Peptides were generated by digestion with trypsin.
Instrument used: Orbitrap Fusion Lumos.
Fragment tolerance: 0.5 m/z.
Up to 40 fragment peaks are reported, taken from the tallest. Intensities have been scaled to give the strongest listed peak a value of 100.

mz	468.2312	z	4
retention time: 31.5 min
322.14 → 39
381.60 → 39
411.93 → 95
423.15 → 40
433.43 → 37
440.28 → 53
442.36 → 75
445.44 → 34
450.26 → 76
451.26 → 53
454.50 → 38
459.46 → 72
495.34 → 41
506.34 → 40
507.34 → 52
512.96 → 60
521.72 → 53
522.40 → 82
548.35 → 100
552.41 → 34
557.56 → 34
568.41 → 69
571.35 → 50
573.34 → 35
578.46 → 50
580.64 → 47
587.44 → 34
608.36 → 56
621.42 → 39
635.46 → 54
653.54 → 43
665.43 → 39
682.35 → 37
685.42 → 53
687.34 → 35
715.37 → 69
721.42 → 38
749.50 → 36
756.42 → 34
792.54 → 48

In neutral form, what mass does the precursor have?
Taking the proton mass 1.00728 off the m/z and then multiplying by 4 gives 1868.896 Da.

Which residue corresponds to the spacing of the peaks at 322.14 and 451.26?
Measured gap 129.12 versus residue mass 129.04: a match to glutamate (E).

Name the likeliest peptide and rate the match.
ADHPFFLGTQAHPEFR
Probability correct: 99%
Other contenders: none found

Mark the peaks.
y2 322.14, y3 451.26, y9²⁺ 521.72, y4 548.35, y10²⁺ 578.46, y5 685.42, b6 715.37, y6 756.42

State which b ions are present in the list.
b6.